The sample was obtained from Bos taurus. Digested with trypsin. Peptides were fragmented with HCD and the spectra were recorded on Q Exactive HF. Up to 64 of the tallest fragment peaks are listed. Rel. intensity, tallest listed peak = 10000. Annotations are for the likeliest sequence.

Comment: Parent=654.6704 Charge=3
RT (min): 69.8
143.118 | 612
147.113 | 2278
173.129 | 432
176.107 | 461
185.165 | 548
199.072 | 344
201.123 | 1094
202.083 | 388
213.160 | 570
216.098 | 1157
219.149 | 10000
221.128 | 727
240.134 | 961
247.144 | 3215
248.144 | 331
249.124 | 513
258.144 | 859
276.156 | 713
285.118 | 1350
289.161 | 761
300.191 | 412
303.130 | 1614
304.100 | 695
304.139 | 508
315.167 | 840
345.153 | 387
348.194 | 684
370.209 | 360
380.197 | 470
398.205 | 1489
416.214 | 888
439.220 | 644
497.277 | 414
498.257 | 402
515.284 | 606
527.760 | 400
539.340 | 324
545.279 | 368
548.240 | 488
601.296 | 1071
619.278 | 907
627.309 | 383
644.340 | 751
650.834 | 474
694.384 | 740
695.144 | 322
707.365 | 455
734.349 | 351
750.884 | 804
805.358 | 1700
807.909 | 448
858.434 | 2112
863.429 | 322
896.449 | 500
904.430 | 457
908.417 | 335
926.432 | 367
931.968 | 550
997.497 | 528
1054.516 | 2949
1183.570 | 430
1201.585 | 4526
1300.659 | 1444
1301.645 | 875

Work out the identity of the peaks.
147.113 -> y1 +K; 276.156 -> y2 +E; 439.220 -> y3 +Y; 694.384 -> y5 +RV; 896.449 -> y7 +SD; 997.497 -> y8 +T; 1054.516 -> y9 +G; 527.760 -> y9^2+; 1201.585 -> y10 +F; 601.296 -> y10^2+; 1300.659 -> y11 +V; 650.834 -> y11^2+; 707.365 -> y12^2+ +L; 750.884 -> y13^2+ +S; 807.909 -> y14^2+ +N; 858.434 -> y15^2+ +T; 931.968 -> y16^2+ +F; 247.144 -> b2 +VF; 348.194 -> b3 +T; 258.144 -> y2-H2O; 1183.570 -> y10-H2O; 644.340 -> b6-H2O; 219.149 -> a2; 173.129 -> int(SL-CO); 185.165 -> int(LV-CO); 201.123 -> int(SL); 202.083 -> int(NS); 213.160 -> int(LV); 216.098 -> int(TN); 221.128 -> int(FT-CO); 249.124 -> int(FT); 285.118 -> int(TNS-H2O); 300.191 -> int(SLV); 303.130 -> int(TNS); 315.167 -> int(NSL); 416.214 -> int(TNSL)

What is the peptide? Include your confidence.
VFTNSLVFGTSDRVYEK
Estimated confidence: firm, 99%

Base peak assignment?
That's a2 at m/z 219.149, in other words the first 2 residues (VF), charge 1+, minus CO.